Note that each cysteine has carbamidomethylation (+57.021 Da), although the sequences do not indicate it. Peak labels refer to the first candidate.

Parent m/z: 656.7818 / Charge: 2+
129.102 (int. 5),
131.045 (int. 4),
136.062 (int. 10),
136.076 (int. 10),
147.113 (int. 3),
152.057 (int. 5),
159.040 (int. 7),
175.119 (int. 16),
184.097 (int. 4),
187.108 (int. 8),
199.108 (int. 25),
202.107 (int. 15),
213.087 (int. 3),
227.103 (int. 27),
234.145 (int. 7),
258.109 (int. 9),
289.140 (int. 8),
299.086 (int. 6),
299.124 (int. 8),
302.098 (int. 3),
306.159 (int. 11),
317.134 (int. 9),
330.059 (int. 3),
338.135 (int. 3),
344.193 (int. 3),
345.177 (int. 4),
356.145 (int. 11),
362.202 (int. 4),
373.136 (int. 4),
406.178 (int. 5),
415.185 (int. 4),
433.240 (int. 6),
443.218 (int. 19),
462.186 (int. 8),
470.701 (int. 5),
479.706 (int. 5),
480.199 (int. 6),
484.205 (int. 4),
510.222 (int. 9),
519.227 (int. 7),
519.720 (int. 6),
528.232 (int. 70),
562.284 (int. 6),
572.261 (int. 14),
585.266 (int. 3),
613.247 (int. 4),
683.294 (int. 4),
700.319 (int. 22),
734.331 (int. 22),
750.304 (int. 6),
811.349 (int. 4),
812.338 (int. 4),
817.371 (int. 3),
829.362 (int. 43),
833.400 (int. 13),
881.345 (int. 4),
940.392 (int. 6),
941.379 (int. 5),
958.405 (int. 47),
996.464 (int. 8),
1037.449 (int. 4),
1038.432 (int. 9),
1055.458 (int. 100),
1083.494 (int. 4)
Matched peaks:
175.119 y_1+
306.159 y_2+
443.218 y_3+
572.261 y_4+
700.319 y_5+
829.362 y_6+
415.185 y_6++
958.405 y_7+
479.706 y_7++
1055.458 y_8+
528.232 y_8++
159.040 b_1+
258.109 b_2+
484.205 b_4+
613.247 b_5+
683.294 y_5-NH3+
811.349 y_6-H2O+
812.338 y_6-NH3+
406.178 y_6-H2O++
940.392 y_7-H2O+
941.379 y_7-NH3+
470.701 y_7-H2O++
1037.449 y_8-H2O+
1038.432 y_8-NH3+
519.227 y_8-H2O++
519.720 y_8-NH3++
131.045 a_1+
199.108 PE-CO internal
227.103 PE internal
338.135 PEE-H2O internal
356.145 PEE internal
750.304 PEEQEH internal
Peptide candidates: {"[Carbamyl]-DVPEEQEHMR": "99%"}
Mods: carbamylation on the N-terminus
Molecular formula: C52H81N17O21S
Theoretical neutral mass: 1311.5514 Da
Precursor mass error: -1.8 ppm
Intensity explained: 71%
Backbone bonds with an ion: 9 of 9
Observed mass: 1311.549 Da

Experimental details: Sample source (organism): Homo sapiens. The sample: clinical group: histologically normal; time: adult; material: CD4+ T cells; extract: basic reversed-phase peptide fractionation; method: basic reversed-phase fractionation, LTQ Orbitrap Elite; fraction: 13. Cleavage enzyme: trypsin. Fragmentation method: HCD.